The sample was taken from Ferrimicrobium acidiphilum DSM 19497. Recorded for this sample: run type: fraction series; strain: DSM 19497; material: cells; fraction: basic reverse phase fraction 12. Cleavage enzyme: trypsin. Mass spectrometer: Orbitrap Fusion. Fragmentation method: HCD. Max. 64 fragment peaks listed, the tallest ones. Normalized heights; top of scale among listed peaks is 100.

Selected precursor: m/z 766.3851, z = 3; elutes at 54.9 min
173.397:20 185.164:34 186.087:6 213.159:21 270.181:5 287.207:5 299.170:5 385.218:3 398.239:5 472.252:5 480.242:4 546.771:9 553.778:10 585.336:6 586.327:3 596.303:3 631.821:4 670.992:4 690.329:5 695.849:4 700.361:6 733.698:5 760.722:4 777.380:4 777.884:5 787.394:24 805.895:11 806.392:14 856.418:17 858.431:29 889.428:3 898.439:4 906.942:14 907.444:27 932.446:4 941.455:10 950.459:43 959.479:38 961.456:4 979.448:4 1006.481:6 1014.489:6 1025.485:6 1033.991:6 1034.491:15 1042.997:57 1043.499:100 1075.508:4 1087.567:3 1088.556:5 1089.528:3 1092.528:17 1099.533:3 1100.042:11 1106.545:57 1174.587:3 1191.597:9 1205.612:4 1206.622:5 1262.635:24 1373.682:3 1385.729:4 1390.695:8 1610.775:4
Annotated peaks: 385.218 is y3 +THK, 472.252 is y4 +S, 585.336 is y5 +L, 700.361 is y6 +D, 787.394 is y7 +S, 858.431 is y8 +A, 959.479 is y9 +T, 480.242 is y9++, 1106.545 is y10 +F, 553.778 is y10++, 1205.612 is y11 +V, 1262.635 is y12 +G, 631.821 is y12++, 1390.695 is y13 +Q, 695.849 is y13++, 777.380 is y14++ +Y, 1610.775 is y15 +G, 805.895 is y15++, 856.418 is y16++ +T, 906.942 is y17++ +T, 950.459 is y18++ +S, 1014.489 is y19++ +Q, 1042.997 is y20++ +G, 1099.533 is y21++ +L, 213.159 is b2 +VL, 270.181 is b3 +G, 398.239 is b4 +Q, 907.444 is b9, 1092.528 is b11 +QG, 1191.597 is b12 +V, 1089.528 is y10-NH3, 1373.682 is y13-NH3, 1033.991 is y20-H2O++, 1034.491 is y20-NH3++, 1075.508 is b11-NH3, 185.164 is a2, 186.087 is int(GQ), 299.170 is int(LGQ), 777.884 is y14++ isotope, 806.392 is y15++ isotope, 1043.499 is y20++ isotope, 1206.622 is y11 isotope
What it could be:
  VLGQSTTGYQGVFTASDLSTHK	0.99
Modified residues: none
Chemical formula: C100H157N27O35
Calculated mass: 2296.1335 Da
Matched intensity: 84%
Stretches of unproven order: T20-K22